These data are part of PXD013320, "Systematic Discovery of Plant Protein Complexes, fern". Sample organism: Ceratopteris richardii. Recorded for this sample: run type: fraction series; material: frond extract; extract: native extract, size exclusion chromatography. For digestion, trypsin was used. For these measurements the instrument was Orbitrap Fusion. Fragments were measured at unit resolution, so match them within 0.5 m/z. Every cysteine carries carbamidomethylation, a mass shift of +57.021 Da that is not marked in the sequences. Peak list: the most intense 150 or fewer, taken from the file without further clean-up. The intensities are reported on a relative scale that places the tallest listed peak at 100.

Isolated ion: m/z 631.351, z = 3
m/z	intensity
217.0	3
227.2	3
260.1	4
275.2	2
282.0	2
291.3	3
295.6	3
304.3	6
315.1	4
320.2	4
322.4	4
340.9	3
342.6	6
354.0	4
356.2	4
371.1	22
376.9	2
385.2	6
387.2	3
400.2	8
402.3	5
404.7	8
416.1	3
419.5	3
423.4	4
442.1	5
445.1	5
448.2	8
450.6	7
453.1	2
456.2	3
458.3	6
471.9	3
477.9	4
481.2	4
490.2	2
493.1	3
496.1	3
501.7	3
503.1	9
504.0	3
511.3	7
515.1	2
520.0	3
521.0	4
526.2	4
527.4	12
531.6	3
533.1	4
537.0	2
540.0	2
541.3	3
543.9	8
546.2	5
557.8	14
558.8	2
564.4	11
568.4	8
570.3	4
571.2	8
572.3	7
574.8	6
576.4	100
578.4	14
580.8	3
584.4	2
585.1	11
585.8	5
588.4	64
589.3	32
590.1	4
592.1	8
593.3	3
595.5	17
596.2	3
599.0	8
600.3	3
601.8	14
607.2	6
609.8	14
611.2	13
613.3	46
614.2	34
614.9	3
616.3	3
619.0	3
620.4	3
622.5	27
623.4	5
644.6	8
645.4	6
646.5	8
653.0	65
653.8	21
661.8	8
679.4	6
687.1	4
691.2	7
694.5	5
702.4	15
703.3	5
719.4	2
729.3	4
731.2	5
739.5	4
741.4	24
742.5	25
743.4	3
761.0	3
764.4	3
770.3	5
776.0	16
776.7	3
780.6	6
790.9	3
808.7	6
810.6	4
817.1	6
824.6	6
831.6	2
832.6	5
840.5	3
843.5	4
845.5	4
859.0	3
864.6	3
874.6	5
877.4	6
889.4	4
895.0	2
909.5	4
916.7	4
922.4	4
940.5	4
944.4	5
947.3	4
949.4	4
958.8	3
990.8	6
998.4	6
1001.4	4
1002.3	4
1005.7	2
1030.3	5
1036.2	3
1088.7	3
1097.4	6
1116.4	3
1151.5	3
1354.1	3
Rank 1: NNLFVPGPVNVPEQVLR (firm)
Modified residues: none
Bond coverage: 7 of 16
Species: Ceratopteris richardii
Marked peaks:
y3	387.2
y6	741.4
y6^2	371.1
y7	840.5
y12^2	653.0
y13^2	702.4
y14^2	776.0
b5	588.4
b7	742.5
y11-18^2	595.5
b5-17	571.2
y5 or y12-17^2	644.6
b5 13C	589.3
b7 13C	743.4